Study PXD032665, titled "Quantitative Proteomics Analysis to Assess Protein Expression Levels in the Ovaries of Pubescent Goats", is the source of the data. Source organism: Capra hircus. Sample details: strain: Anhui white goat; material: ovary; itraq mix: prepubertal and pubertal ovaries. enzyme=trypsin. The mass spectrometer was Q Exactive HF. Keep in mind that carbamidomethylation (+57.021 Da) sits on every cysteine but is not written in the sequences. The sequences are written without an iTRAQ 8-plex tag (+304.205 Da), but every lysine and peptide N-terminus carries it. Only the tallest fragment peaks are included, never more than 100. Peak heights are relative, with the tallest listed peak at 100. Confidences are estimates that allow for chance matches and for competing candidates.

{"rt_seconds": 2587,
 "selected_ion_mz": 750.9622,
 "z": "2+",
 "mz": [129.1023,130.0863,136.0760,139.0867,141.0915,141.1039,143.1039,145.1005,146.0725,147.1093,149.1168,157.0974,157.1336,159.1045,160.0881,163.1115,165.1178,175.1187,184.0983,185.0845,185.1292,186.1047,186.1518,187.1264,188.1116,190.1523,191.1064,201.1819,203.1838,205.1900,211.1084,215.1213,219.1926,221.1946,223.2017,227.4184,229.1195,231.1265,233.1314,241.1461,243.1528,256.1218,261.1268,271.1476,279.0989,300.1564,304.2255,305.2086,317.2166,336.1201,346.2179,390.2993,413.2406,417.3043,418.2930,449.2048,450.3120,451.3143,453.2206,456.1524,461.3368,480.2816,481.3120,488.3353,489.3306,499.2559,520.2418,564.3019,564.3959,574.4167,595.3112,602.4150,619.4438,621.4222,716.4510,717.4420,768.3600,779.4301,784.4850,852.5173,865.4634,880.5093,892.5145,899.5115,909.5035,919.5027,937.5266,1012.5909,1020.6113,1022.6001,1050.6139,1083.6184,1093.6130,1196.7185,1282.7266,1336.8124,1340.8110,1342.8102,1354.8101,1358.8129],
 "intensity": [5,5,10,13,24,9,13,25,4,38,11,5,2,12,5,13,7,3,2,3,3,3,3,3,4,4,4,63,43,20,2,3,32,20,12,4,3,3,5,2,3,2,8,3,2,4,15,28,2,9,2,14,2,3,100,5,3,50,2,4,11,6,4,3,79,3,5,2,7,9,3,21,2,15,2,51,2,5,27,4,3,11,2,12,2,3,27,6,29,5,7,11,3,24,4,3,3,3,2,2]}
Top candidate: LALDYGIK
Confidence in the match: low
Close rivals: LAIDYGIK, low
These differ only by I and L, which have the same mass.
Assigned peaks for the first candidate: y1 at 451.31; y2 at 564.40; y3 at 621.42; y4 at 784.49; y5 at 899.51; y6 at 1012.59; y7 at 1083.62; b1 at 418.29; b2 at 489.33; b3 at 602.42; b4 at 717.44; b5 at 880.51; b6 at 937.53; b7 at 1050.61; b6-H2O at 919.50; a1 at 390.30; a2 at 461.34; a3 at 574.42; AL-CO internal at 157.13; AL internal at 185.13; LD internal at 229.12; DY internal at 279.10; ALD internal at 300.16; DYG internal at 336.12; imm(Y) at 136.08; cleaved tag at 305.21